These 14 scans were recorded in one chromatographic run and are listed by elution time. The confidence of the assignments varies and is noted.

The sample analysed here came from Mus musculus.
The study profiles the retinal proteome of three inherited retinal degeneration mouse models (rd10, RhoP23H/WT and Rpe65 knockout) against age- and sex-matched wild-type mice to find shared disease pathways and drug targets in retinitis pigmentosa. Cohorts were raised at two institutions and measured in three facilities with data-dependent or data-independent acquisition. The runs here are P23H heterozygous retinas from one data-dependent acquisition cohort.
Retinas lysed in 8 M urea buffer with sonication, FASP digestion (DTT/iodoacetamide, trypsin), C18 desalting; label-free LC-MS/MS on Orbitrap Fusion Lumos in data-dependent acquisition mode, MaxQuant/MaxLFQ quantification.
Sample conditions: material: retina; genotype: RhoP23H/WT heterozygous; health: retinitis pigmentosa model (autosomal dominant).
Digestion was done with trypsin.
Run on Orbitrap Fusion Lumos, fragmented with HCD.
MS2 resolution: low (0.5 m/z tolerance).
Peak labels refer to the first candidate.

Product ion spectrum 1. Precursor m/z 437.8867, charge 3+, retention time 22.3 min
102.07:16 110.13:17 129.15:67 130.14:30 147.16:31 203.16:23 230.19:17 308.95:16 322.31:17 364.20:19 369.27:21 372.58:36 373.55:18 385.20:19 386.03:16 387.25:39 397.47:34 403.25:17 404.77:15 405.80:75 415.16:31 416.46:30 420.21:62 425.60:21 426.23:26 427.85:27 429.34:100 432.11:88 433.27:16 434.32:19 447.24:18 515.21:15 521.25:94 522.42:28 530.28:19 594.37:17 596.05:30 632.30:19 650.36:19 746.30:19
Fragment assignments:
129.15: y1-H2O
147.16: y1
230.19: b2
322.31: b6-H2O^2
369.27: y7^2
426.23: y8^2
434.32: y4
521.25: y5
522.42: y5 M+1
650.36: y6
Likeliest peptide: TKTENSESTSVK picked at isotope +1
Assignment confidence: confident
Formula: C52H91N15O24
Explained intensity: 27%
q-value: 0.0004
Source protein: Thymocyte nuclear protein 1 (Thyn1, Q91YJ3)

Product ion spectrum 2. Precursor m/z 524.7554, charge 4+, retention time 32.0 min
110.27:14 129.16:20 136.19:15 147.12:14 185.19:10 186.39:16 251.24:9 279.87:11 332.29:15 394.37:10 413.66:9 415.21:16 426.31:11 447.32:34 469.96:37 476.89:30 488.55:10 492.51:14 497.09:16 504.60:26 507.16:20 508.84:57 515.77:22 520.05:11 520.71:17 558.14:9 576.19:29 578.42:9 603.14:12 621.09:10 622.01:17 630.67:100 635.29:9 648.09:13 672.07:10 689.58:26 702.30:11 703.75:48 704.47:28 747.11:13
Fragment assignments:
110.27: imm(H)
129.16: a1 or y1-H2O
136.19: imm(Y)
147.12: y1
332.29: y3
447.32: y4
469.96: b8^2 or b12^3
520.05: prec-H2O^4
630.67: b11^2
648.09: y11^2
689.58: y6
702.30: b6
703.75: b12^2
747.11: y13^2
Likeliest peptide: RGQTC(cam)VVHYTGM(ox)LEDGKK picked at isotope +1
Assignment confidence: fairly confident
Formula: C87H143N27O29S2
Explained intensity: 46%
Source protein: Peptidyl-prolyl cis-trans isomerase FKBP1A (Fkbp1a, P26883)

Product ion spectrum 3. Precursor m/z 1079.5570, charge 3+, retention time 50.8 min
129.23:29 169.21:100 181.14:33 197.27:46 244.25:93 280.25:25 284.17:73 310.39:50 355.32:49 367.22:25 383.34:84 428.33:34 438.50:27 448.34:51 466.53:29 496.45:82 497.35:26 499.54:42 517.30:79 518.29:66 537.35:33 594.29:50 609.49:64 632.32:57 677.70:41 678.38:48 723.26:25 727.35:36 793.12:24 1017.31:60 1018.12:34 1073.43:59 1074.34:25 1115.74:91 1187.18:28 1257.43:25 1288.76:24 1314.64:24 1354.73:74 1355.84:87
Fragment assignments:
129.23: y1-H2O
169.21: b2-H2O
244.25: y2
284.17: b3
383.34: b4
466.53: y9^2
496.45: b5
497.35: b5 M+1
609.49: b6
632.32: y6
723.26: b7
793.12: b15^2
1073.43: prec-H2O^3
1115.74: y11
1257.43: y25^2 or y13
1288.76: b12
1314.64: y26^2
1354.73: y14
Likeliest peptide: ADPVLLNNHSNLKPAPTVPAAPSSPDATSEPK picked at isotope +1
Assignment confidence: leaning

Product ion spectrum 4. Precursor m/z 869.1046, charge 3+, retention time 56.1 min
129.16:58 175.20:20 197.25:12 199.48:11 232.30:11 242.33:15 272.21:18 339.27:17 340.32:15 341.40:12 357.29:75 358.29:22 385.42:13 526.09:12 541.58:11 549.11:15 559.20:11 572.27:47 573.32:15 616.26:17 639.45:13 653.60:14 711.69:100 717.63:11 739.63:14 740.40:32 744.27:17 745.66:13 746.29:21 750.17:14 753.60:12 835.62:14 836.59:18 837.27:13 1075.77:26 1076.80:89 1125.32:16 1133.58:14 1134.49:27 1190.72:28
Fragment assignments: none made
Likeliest peptide: no reliable match

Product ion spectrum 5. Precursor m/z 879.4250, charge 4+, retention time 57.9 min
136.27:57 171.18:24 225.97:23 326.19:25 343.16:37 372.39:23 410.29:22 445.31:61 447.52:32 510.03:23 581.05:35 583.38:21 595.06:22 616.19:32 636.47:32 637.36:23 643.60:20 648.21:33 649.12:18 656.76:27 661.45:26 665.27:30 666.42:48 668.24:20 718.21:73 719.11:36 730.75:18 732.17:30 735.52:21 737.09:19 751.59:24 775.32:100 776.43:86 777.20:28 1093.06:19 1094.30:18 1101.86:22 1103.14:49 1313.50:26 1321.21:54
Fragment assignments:
136.27: imm(Y)
445.31: y4
636.47: b5
656.76: b11^2
661.45: y6
718.21: y7
719.11: y7 M+1
735.52: y23^3
751.59: b6
775.32: y8
1093.06: y23-H2O^2
Likeliest peptide: KC(cam)FSIDNPGYEPEVVAVHPGGDTVAVGGTDGNVR picked at isotope +1
Assignment confidence: tentative

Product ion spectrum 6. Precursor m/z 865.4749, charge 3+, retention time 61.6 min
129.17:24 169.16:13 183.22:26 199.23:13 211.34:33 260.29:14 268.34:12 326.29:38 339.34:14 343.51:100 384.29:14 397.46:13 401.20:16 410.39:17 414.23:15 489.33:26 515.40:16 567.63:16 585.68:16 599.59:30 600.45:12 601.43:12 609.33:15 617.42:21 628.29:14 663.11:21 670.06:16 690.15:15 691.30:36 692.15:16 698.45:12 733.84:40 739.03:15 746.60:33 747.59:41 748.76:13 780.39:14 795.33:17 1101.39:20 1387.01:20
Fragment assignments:
129.17: y1-H2O
169.16: b2
260.29: y2
384.29: b7^2
410.39: b4
489.33: y4
567.63: b11-H2O^2
617.42: y5
691.30: b13^2
746.60: y6
747.59: b14^2
Likeliest peptide: APLKPYPVPTSDNILIQ(deam)EQTQLK
Assignment confidence: tentative
Alternatives: APLKPYPVPTSDN(deam)ILIQEQTQLK - doubtful
The fragments leave the site open.

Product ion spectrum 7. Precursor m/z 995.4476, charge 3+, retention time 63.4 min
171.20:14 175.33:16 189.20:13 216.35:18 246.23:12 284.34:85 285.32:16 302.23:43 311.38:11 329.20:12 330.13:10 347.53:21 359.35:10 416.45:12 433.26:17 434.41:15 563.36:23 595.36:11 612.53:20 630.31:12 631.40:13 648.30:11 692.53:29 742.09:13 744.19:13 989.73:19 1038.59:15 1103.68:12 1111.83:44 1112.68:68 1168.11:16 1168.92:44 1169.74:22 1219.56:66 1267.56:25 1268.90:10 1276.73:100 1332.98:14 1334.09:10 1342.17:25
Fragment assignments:
171.20: b2-H2O
175.33: y1
189.20: b2
284.34: b3-H2O
302.23: b3
433.26: b4
563.36: y4
630.31: b6-H2O
631.40: b6-NH3
648.30: b6
692.53: y5
989.73: prec-H2O^3
1103.68: y18-H2O^2
1112.68: y18^2
1168.92: y19^2
1219.56: y20^2
1276.73: y21^2
1342.17: y22^2
Likeliest peptide: STLMNTLFN(deam)TTFETEEASHHEEC(cam)VR
Assignment confidence: tentative
Alternatives: STLMNTLFNTTFETEEASHHEEC(cam)VR picked at isotope +1 - doubtful
Deamidation and a 13C precursor both add about 1 Da.

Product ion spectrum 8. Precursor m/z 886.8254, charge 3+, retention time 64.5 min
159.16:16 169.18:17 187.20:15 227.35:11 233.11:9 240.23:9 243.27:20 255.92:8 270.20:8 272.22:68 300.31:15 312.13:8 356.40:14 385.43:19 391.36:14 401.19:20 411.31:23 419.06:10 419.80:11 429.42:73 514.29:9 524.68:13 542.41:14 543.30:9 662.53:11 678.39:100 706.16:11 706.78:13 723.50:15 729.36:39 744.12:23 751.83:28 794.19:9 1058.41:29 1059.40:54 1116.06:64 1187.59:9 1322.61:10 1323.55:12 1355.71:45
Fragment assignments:
159.16: a2
169.18: b2-H2O
187.20: b2
270.20: y2-H2O
272.22: a3
300.31: b3
385.43: y3
411.31: b4-H2O
429.42: b4
542.41: b5
706.16: y20^3
723.50: y6
744.12: y21^3
Likeliest peptide: SVIEIPTAPVDNVPSAESKPQIPIR picked at isotope +1
Assignment confidence: fairly confident
Formula: C118H197N31O38
Explained intensity: 35%
Source protein: Ankyrin-2 (Ank2, Q8C8R3)

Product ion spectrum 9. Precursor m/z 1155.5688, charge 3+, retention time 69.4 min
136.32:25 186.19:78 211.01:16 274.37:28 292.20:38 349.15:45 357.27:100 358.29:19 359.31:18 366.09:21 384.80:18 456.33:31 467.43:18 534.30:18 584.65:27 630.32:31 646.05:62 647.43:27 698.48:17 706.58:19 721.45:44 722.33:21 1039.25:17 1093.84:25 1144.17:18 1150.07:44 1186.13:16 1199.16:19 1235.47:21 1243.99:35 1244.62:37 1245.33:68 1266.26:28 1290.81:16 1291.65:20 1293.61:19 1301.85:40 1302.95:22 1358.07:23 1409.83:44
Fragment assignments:
186.19: b2
349.15: b3
357.27: y3
358.29: y3 M+1
456.33: y4
534.30: b5
630.32: b6-NH3
646.05: y11^2
647.43: b6
721.45: y6
722.33: y6 M+1
1039.25: y18^2
1244.62: y22^2
1290.81: y11
1293.61: y23-NH3^2 or y23-H2O^2
1301.85: y23^2
1409.83: y25^2
Likeliest peptide: GQYQGLSQDPNSLSN(deam)LDQDLPNNMIHQVPIK
Assignment confidence: doubtful
Alternatives: GQYQGLSQDPNSLSNLDQDLPN(deam)NMIHQVPIK - doubtful; GQYQGLSQDPNSLSNLDQDLPNN(deam)MIHQVPIK - doubtful; GQYQGLSQDPNSLSNLDQDLPNNMIHQVPIK picked at isotope +1 - doubtful

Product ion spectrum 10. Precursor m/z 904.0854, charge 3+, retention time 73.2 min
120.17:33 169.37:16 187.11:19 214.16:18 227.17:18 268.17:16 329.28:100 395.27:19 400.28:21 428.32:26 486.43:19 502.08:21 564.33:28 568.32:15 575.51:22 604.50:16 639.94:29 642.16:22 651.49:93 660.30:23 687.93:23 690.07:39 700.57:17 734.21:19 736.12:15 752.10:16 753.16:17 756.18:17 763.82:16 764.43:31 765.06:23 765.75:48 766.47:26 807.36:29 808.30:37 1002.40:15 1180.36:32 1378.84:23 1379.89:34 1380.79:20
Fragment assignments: none made
Likeliest peptide: no peptide assigned

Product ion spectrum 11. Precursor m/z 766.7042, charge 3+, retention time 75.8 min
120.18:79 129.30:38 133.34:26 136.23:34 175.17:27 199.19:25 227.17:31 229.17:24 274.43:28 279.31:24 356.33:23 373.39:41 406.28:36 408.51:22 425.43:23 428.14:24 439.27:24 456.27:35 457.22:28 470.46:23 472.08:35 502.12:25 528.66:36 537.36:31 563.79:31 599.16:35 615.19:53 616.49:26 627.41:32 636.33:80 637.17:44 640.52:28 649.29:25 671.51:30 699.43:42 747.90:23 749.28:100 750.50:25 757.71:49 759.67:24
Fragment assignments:
120.18: imm(F)
199.19: a2
227.17: b2
356.33: b3
537.36: y4
599.16: b5
615.19: y10^2
636.33: y5
637.17: y5 M+1
671.51: y11^2
749.28: y6
Likeliest peptide: LLENEETQIN(deam)GFC(cam)IVENFK
Assignment confidence: fairly confident
Alternatives: LLENEETQ(deam)INGFC(cam)IVENFK - doubtful
The fragments leave the site open.
Formula: C101H156N24O35S
Explained intensity: 38%
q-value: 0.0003
Source protein: Retinaldehyde-binding protein 1 (Rlbp1, Q9Z275)

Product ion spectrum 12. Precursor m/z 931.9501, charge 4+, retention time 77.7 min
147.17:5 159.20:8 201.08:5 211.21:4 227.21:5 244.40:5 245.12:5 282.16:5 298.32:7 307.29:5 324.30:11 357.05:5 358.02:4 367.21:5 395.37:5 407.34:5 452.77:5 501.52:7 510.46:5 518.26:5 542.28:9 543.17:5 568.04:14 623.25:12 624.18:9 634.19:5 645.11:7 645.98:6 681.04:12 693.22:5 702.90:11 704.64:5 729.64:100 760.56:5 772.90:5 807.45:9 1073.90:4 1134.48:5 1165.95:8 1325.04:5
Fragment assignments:
147.17: y1
282.16: b3-H2O
568.04: y10^2
623.25: b6
681.04: y12^2 or y6
729.64: y13^2
772.90: y14^2
807.45: b8
1134.48: y10
Likeliest peptide: APMPLLPSPPPPEPESSEDPISPPEPQDLSSSIC(cam)K picked at isotope +2
Assignment confidence: fairly confident
Formula: C163H256N38O57S2
Explained intensity: 47%
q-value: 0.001
Source protein: Methyl-CpG-binding protein 2 (Mecp2, Q9Z2D6)

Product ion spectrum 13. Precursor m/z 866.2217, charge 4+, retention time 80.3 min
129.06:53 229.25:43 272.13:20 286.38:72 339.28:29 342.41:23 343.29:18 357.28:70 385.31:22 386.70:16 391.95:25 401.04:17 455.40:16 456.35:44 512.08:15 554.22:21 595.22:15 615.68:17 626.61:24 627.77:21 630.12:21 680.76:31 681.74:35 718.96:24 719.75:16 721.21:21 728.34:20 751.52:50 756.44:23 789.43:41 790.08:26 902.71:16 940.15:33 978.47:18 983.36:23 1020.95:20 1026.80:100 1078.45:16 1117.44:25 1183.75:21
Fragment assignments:
229.25: b2
286.38: b3
357.28: a4
385.31: b4
391.95: y7^2
456.35: y8^2
718.96: y19^3
1020.95: y18^2 or y27-H2O^3
1026.80: y9
1183.75: y21^2
Likeliest peptide: IDGVEQLNNILVIGM(ox)TN(deam)RPDLIDEALLRPGR
Assignment confidence: doubtful

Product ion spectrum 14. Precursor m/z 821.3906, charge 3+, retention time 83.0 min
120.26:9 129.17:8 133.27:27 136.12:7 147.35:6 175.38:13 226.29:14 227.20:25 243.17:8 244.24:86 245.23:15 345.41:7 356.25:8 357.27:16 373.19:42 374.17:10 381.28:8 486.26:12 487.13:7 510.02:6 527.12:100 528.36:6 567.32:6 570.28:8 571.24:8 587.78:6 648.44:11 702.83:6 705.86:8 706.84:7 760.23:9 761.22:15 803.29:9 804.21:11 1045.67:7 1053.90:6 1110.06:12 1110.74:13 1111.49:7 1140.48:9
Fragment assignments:
120.26: imm(F)
129.17: y1-H2O
136.12: imm(Y)
147.35: y1
226.29: y2-H2O
227.20: y2-NH3 or b2-NH3
244.24: y2
356.25: b3-NH3
357.27: y3
373.19: b3
374.17: b3 M+1
486.26: b4
527.12: y9^2
570.28: y10^2
760.23: y13^2
Likeliest peptide: DQELYFFHELSPGSC(cam)FFLPK picked at isotope +1
Assignment confidence: leaning
Alternatives: DQ(deam)ELYFFHELSPGSC(cam)FFLPK - doubtful
Deamidation and a 13C precursor both add about 1 Da.